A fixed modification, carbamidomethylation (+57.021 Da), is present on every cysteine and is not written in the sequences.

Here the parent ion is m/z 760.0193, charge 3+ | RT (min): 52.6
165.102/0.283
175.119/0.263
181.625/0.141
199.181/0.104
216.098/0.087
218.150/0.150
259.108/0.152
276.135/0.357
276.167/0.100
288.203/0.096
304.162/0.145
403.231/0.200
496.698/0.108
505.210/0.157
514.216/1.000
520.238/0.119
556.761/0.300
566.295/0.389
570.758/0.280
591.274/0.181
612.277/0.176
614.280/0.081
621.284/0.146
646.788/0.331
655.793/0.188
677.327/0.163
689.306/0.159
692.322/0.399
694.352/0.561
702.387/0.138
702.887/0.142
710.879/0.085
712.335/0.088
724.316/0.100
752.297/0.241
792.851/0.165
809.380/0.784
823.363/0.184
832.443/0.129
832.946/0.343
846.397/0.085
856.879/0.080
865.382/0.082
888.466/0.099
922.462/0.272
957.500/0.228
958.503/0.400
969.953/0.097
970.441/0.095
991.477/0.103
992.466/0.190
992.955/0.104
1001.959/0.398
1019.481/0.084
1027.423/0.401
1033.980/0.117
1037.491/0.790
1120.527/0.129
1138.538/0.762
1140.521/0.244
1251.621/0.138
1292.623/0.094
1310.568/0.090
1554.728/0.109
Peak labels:
175.12  y1 +R
304.16  y2 +E
403.23  y3 +V
566.30  y4 +Y
694.35  y5 +Q
809.38  y6 +D
922.46  y7 +L
1037.49  y8 +S[+27.9949]
1138.54  y9 +T
1251.62  y10 +I
1554.73  y13 +STD
846.40  y14++ +H
1001.96  y17++ +SSH
276.14  b2 +FQ
724.32  b6
1027.42  b9 +STD
514.22  b9++
570.76  b10++ +I
621.28  b11++ +T
792.85  b14++ +S[+27.9949]LD
856.88  b15++ +Q
677.33  y5-NH3
1019.48  y8-H2O
1120.53  y9-H2O
992.96  y17-H2O++
259.11  b2-NH3
505.21  b9-H2O++
612.28  b11-H2O++
216.10  int(QS)
520.24  int(LDQY)
Rank 1: FQSSHHSTDITS[+27.9949]LDQYVER
Probability correct: 90%
Mods: formylation on S12
Molecular formula: C97H144N28O36
Theoretical neutral mass: 2277.0298 Da
Error: +2.7 ppm
Backbone bonds with an ion: 13 of 18
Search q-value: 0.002

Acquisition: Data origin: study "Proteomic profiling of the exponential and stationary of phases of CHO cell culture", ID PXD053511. The sample was obtained from Cricetulus griseus. Sample conditions: strain: CHO-K1GS (non-antibody producing); material: cell pellet; medium: CD FortiCHO with 4 mM L-glutamine; treatment: cycloheximide before harvest; dose: 100 µg/ml for 5 min; time: 96 h (exponential phase). Proteins were proteolysed with trypsin. The instrument in this experiment was Orbitrap Eclipse; ions were fragmented by HCD.